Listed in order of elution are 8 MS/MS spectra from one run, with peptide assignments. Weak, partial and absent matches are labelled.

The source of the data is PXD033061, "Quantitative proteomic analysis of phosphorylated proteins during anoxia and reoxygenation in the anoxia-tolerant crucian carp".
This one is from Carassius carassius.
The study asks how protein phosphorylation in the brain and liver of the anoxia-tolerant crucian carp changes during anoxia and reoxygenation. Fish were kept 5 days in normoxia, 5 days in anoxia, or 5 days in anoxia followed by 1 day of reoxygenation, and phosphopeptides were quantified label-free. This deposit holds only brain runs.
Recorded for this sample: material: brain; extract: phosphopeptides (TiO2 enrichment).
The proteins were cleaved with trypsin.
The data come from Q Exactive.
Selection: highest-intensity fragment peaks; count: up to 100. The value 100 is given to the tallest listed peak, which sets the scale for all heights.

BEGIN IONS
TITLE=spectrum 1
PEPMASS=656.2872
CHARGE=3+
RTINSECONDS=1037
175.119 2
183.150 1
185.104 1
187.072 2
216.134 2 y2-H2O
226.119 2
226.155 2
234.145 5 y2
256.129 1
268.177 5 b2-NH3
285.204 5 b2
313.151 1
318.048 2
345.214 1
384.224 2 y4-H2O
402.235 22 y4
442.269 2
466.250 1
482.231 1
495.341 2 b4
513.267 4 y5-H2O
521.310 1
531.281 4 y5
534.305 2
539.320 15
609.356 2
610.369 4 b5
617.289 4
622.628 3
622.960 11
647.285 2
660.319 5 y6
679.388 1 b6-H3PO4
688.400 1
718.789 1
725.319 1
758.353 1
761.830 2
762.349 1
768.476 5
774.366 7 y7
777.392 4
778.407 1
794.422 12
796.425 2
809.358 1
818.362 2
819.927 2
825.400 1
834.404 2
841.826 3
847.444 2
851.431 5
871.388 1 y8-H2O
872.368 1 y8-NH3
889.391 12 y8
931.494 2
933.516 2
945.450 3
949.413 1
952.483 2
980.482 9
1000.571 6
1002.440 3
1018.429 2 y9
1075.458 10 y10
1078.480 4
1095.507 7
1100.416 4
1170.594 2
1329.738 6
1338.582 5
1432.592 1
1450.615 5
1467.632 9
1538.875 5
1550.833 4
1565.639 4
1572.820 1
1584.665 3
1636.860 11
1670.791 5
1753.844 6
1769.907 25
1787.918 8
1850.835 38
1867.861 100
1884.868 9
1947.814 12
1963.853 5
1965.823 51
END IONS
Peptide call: KRPLDS(+79.97)NGEDNEEPASK as its M+1 isotope
Conf.: 90%

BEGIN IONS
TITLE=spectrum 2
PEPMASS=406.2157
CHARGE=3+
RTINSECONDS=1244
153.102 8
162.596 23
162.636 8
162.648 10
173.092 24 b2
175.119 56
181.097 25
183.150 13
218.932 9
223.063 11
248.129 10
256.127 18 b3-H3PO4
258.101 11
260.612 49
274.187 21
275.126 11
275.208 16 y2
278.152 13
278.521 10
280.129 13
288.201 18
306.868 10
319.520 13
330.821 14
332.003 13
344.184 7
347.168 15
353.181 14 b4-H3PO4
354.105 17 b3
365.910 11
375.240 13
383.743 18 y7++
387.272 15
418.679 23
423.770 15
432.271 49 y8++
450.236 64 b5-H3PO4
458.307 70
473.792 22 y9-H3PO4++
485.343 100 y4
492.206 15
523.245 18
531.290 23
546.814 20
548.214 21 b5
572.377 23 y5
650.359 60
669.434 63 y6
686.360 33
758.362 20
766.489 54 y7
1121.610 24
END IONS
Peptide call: TAT(+79.97)PPPSPIKK
Conf.: 98%
Precursor error: -1.0 ppm
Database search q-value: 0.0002

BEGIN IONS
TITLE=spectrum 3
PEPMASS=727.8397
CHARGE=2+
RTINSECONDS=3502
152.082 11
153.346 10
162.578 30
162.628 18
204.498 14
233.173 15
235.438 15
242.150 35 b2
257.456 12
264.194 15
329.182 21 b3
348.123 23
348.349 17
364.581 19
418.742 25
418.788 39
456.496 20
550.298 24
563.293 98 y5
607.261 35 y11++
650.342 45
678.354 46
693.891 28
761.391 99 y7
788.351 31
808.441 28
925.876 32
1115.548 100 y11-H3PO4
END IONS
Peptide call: IQSPTS(+79.97)PTPGSFR
Conf.: 75%
Runners-up: IQSPT(+79.97)SPTPGSFR, probability 10%; IQS(+79.97)PTSPTPGSFR, probability 5%

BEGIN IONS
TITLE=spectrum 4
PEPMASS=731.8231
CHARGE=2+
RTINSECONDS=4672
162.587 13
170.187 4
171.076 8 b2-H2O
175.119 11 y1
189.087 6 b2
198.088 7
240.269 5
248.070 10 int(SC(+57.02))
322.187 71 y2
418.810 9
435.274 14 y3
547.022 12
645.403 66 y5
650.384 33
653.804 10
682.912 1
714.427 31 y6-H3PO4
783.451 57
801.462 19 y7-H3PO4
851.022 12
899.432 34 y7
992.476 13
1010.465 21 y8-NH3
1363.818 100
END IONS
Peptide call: STSC(+57.02)QSS(+79.97)PLIFR
Conf.: 98%
Precursor error: -0.5 ppm

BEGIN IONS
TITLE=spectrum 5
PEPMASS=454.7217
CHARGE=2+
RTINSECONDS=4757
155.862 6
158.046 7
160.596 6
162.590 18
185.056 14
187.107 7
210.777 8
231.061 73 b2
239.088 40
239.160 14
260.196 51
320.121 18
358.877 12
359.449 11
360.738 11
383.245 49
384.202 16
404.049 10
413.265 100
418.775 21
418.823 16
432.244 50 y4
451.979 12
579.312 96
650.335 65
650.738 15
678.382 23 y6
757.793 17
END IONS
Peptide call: DDFVADVK
Conf.: 85%
Precursor error: +0.1 ppm
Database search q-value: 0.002

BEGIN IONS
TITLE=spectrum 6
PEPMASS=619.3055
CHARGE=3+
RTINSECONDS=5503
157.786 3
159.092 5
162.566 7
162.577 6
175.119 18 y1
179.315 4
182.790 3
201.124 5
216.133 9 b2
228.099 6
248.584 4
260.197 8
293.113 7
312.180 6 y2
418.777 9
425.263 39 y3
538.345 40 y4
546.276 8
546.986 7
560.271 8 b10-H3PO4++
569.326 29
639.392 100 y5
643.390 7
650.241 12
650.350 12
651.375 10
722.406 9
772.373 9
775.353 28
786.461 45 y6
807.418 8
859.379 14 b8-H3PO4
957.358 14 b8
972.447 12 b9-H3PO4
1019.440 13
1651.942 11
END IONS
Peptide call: SKS(+79.97)QTTEDLFTIIHR
Conf.: 55%
Runners-up: SKSQT(+79.97)TEDLFTIIHR, probability 15%; SKSQTT(+79.97)EDLFTIIHR, probability 15%; S(+79.97)KSQTTEDLFTIIHR, probability 10%

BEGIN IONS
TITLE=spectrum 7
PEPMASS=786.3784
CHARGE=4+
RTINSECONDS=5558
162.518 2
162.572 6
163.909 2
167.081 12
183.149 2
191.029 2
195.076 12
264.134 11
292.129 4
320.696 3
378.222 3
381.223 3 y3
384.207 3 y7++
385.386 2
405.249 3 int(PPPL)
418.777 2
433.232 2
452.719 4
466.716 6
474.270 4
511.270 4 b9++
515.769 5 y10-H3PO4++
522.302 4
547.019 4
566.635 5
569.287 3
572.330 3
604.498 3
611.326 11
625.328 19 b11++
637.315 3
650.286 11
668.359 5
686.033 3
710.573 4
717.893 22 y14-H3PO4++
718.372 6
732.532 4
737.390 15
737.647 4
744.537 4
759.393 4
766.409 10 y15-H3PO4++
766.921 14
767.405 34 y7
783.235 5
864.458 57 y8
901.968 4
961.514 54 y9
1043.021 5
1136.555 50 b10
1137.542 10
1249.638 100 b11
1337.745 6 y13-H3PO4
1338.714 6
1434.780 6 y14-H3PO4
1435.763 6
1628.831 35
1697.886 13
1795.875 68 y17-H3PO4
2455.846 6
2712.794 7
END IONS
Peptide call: VKEVHDALEDLPS(+79.97)PPPPLS(+79.97)PPPTTSPHK
Conf.: 90%
Precursor error: +0.6 ppm
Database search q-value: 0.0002

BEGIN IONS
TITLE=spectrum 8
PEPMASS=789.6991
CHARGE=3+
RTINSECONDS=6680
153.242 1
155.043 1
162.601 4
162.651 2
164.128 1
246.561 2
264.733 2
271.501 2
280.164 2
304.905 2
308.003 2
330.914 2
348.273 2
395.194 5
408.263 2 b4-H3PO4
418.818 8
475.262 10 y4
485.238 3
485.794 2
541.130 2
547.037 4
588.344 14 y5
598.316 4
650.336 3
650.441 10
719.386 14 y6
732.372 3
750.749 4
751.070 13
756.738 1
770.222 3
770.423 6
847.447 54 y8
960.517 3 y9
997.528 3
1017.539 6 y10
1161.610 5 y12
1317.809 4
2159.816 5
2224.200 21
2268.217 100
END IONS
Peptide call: KPS(+79.97)LPGGEGDGMGSGLGAMITQAR
Conf.: 85%
Runners-up: KPSLPGGEGDGMGS(+79.97)GLGAMITQAR, probability 5%
Precursor error: -0.2 ppm
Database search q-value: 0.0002